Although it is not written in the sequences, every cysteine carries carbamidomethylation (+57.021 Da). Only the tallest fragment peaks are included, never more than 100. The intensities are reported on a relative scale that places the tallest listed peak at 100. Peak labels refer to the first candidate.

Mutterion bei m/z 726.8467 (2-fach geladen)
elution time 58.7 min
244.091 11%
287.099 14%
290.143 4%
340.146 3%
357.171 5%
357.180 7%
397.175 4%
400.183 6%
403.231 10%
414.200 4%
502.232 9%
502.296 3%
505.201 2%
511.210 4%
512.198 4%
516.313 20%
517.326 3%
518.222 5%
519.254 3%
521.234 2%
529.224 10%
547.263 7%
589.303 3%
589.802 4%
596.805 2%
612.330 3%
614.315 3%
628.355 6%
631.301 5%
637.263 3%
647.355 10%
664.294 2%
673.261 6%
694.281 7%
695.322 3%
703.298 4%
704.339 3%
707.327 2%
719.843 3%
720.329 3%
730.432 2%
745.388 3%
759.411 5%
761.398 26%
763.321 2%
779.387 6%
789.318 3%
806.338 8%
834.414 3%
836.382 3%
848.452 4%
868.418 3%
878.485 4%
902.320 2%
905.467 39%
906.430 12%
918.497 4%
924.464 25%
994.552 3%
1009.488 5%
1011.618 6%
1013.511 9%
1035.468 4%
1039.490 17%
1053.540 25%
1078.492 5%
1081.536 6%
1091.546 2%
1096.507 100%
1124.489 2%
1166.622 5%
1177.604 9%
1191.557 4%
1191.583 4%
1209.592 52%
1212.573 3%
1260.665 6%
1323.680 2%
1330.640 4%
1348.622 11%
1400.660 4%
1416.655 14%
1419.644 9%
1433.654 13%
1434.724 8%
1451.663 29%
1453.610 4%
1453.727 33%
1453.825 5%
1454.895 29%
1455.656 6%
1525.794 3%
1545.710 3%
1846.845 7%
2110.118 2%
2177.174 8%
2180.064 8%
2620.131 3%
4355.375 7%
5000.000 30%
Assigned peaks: 290.143 (y2 +DR), 403.231 (y3 +I), 516.313 (y4 +I), 647.355 (y5 +M), 761.398 (y6 +N), 924.464 (y7 +Y), 1039.490 (y8 +D), 1096.507 (y9 +G), 1209.592 (y10 +L), 244.091 (b2 +NE), 357.180 (b3 +L), 414.200 (b4 +G), 529.224 (b5 +D), 806.338 (b7 +YN), 1078.492 (y9-18), 1191.583 (y10-18), 340.146 (b3-17), 397.175 (b4-17), 511.210 (b5-18), 512.198 (b5-17), 789.318 (b7-17)
Candidate peptides:
1. NELGDYNMIIDR (prob. 99%)
Calculated mass: 1451.6715 Da | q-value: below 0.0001

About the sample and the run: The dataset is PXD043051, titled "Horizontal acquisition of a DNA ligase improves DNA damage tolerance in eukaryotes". The sample analysed here came from Adineta vaga. Sample details: material: whole animal soluble protein extract. Cleavage enzyme: trypsin. The experiment used timsTOF Pro as its mass spectrometer.